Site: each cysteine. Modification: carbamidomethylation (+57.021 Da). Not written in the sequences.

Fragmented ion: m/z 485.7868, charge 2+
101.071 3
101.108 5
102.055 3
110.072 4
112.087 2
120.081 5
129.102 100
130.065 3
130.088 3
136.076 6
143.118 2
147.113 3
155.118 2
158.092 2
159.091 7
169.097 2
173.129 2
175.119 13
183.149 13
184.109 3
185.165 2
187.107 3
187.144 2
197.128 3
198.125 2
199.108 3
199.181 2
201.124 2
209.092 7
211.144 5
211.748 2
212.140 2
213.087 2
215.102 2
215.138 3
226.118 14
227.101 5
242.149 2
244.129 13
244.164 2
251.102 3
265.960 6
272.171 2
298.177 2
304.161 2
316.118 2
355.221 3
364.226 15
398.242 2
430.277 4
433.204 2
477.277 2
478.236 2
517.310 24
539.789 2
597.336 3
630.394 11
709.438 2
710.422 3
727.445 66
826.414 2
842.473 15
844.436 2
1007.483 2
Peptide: KDPLSALAR (prob. 99%)
Molecular formula: C42H75N13O13
Calculated monoisotopic mass: 969.5607 Da
Mass error: -1.7 ppm
Share of listed intensity explained: 51%
Backbone bonds with an ion: 6 of 8
Organism: Mus musculus
Order not fixed by the main ion series: A6-A8
Peak assignments: 727.445 -> y7 | 517.310 -> y5 | 364.226 -> y7(2+) | 842.473 -> y8 | 226.118 -> b2-18 | 244.129 -> b2 | 175.119 -> y1 | 183.149 -> internal PL-28 | 630.394 -> y6 | 227.101 -> b2-17 | 211.144 -> internal PL | 101.108 -> a1 | 430.277 -> y4 | 710.422 -> y7-17 | 355.221 -> y7-18(2+) | 158.092 -> y1-17 | 298.177 -> internal PLS | 213.087 -> internal DP | 201.124 -> internal LS | 477.277 -> prec-17(2+) | 173.129 -> internal LS-28 | 112.087 -> immonium R-17 | 709.438 -> y7-18

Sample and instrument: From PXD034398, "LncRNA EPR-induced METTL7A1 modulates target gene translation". Derived from Mus musculus. Proteolysis was carried out with trypsin. Instrument: Q Exactive.